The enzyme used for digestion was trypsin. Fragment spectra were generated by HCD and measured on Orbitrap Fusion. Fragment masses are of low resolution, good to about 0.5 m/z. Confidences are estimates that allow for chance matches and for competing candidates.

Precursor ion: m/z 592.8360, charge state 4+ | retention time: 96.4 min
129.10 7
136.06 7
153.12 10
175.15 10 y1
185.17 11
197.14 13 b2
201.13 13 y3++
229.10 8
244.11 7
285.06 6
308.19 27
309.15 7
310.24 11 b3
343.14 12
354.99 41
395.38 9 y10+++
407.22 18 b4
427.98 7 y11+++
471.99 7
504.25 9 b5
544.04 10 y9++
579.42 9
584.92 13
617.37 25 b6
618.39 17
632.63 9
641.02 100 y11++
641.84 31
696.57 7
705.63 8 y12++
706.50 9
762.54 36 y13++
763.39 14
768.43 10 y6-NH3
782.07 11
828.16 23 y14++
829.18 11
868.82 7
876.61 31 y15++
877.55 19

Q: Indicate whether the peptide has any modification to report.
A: Modifications to report: none.

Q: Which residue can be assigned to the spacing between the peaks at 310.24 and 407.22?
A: The residue matching the gap of 96.98 is proline (P), residue mass 97.05.

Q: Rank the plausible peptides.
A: PVIPPIPMNEPPPGFRDILLR (prob. 99%)